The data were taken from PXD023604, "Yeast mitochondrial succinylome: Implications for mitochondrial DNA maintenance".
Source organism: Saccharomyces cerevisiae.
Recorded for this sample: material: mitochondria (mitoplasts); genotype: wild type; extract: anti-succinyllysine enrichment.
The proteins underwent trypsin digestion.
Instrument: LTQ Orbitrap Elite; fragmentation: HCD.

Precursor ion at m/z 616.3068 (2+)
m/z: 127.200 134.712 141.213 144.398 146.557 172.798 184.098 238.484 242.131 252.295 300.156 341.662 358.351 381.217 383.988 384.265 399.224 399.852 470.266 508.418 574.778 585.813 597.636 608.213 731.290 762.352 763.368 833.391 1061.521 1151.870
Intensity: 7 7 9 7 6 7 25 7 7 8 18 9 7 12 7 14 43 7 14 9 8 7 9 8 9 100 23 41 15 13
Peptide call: AVK(+100.02)APGFGDNR
Est. probability: 40%
Alternatives: other, 60%
Fragment assignments:
y7 762.352
b3 399.224
y8 833.391
int K(+100.02)A 300.156
y9 1061.521
b4 470.266
b3-H2O 381.217